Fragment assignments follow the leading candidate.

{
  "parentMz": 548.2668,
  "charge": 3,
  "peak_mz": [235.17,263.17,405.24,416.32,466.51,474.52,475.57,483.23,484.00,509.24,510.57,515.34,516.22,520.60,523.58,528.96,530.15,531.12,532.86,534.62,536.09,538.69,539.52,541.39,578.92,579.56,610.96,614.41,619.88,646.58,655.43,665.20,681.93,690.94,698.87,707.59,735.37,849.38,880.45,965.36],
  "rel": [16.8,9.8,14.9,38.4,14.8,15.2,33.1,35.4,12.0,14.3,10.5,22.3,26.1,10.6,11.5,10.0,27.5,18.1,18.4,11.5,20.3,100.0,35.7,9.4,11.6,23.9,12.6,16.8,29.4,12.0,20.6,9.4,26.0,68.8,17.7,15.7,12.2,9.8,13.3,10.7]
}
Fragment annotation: y(4) = 416.32 | y(5) = 579.56 | y(6) = 707.59 | y(11)++ = 619.88 | y(12)++ = 655.43 | y(13)++ = 690.94 | b(2) = 263.17 | b(4) = 405.24 | b(8) = 849.38 | b(10)++ = 532.86 | b(11)++ = 614.41 | a(2) = 235.17
Candidate peptides:
- DFAAPYIASQYPGSR - confident, 99%
Molecular formula: C75H107N19O23
Error: -0.1 ppm
Share of listed intensity explained: 33%
Cleavages seen: 7 of 14
Neutral mass: 1641.779 Da
Order not shown by the fragments: D1-F2, P5-A8, P12-R15

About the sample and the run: The study's record names Bathymodiolus thermophilus and Bathymodiolus azoricus. Experimental condition: material: gill tissue. The proteins were cleaved with trypsin. MS2 resolution: low (0.5 m/z tolerance).